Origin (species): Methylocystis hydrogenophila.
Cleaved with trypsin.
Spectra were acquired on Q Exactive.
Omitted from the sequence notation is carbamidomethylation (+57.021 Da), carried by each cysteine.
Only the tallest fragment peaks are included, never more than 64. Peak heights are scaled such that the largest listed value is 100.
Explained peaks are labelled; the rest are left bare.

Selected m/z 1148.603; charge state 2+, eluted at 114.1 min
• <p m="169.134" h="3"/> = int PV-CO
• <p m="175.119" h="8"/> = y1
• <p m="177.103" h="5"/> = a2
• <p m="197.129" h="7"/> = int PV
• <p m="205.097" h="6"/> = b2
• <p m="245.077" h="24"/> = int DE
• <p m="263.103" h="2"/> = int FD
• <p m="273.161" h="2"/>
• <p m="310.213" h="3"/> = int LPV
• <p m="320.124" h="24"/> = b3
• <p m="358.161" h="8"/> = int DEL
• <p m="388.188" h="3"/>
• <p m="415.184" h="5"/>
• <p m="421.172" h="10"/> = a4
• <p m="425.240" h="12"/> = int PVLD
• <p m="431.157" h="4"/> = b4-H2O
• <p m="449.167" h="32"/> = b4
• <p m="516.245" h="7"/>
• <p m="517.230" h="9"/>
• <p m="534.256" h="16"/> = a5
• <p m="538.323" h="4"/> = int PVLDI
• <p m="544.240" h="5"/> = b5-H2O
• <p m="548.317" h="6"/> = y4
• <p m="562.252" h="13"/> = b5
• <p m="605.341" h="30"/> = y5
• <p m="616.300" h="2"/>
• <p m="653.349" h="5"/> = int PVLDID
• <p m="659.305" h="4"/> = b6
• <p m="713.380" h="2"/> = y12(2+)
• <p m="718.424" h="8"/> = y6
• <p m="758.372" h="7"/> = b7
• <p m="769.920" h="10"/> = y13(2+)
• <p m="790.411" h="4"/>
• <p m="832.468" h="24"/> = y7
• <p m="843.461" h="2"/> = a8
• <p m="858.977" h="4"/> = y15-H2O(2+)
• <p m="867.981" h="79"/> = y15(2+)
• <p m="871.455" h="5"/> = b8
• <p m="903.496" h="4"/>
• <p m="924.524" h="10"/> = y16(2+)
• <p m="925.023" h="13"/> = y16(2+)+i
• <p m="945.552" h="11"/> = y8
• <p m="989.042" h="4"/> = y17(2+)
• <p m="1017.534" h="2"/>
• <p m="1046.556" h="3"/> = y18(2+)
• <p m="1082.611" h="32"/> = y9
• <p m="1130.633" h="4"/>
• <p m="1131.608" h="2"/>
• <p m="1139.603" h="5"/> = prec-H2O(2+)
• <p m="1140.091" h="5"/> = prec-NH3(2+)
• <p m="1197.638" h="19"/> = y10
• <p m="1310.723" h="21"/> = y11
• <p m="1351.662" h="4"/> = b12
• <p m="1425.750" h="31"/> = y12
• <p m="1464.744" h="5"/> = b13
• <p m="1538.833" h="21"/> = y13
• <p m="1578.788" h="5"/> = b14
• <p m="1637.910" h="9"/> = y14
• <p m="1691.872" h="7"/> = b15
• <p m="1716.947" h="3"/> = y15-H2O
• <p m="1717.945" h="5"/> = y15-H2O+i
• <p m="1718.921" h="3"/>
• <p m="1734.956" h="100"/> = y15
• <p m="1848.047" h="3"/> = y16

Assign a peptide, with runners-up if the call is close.
1) GFDELPVLDIDHINIGPYIR, 99%

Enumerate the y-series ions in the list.
y1, y4, y5, y6, y7, y8, y9, y10, y11, y12, y13, y14, y15, y16, y17 and y18.

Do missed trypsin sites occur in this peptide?
No missed sites.